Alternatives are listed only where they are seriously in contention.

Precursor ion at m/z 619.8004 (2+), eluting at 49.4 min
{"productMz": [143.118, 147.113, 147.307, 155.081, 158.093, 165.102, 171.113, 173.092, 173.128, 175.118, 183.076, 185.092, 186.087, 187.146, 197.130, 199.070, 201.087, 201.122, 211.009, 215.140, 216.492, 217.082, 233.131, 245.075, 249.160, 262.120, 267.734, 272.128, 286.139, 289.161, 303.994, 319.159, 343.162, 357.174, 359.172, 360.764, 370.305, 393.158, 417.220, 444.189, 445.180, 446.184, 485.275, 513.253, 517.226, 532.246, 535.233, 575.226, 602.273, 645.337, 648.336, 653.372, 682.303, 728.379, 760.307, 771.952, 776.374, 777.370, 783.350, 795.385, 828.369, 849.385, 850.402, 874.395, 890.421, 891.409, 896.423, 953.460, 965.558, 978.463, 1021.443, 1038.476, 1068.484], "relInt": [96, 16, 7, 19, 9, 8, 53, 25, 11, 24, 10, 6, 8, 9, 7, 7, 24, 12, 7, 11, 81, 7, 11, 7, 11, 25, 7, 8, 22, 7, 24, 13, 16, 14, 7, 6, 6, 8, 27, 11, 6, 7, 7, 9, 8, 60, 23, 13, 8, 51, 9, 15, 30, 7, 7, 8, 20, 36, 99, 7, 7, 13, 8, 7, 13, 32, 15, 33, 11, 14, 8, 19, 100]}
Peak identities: 143.118 [a2] | 147.113 [y1] | 171.113 [b2] | 286.139 [b3] | 319.159 [y3] | 343.162 [b4] | 517.226 [y5-H2O] | 535.233 [y5] | 682.303 [y6] | 783.350 [y7] | 896.423 [y8] | 953.460 [y9] | 1068.484 [y10]
First choice: AVDGITFSEGDK - 0.99
PTMs: none
Precursor mass error: +2.9 ppm
Backbone bonds with an ion: 8 of 11
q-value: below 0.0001
Source protein: Neural cell adhesion molecule 2 (NCAM2, A0A3Q1MA33)
Location: 337-348
Residues the ladder does not order: A1-V2, S8-E9, G10-D11

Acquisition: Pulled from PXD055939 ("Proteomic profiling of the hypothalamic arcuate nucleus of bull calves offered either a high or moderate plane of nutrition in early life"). Material from Bos taurus was analysed. The digest was prepared with trypsin. Instrument and fragmentation method: Q Exactive HF, HCD.